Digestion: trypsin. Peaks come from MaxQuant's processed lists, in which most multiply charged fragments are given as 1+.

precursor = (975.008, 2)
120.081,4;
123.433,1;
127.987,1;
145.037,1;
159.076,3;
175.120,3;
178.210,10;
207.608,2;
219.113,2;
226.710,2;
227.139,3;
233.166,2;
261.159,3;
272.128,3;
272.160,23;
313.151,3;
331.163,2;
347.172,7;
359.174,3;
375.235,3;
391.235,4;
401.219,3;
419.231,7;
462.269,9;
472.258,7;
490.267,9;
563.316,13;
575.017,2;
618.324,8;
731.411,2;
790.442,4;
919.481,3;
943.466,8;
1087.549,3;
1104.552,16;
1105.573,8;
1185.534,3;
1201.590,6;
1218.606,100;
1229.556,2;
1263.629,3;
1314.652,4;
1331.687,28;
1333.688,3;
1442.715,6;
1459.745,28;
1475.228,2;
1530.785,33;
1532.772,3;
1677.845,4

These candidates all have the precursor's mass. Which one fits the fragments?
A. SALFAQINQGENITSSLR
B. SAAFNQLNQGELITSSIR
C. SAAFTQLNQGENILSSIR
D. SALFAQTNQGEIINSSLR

Select A (SALFAQINQGENITSSLR). Matched ions (b and y): 18 for A, 5 for B, 4 for C and 12 for D.

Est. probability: 0.99
Assigned peaks: imm F = 120.081, b2 = 159.076, y1 = 175.120, int(FA) = 219.113, int(LF-28) = 233.166, int(LF) = 261.159, b3 = 272.160, int(FAQ) = 347.172, y3 = 375.235, a4 = 391.235, b4-18 = 401.219, b4 = 419.231, y4 = 462.269, b5-18 = 472.258, b5 = 490.267, y5 = 563.316, b6 = 618.324, b7 = 731.411, y7 = 790.442, y8 = 919.481, y10-17 = 1087.549, y10 = 1104.552, y11-17 = 1201.590, y11 = 1218.606, y12-17 = 1314.652, y12 = 1331.687, y13-17 = 1442.715, y13 = 1459.745, y14 = 1530.785, y15 = 1677.845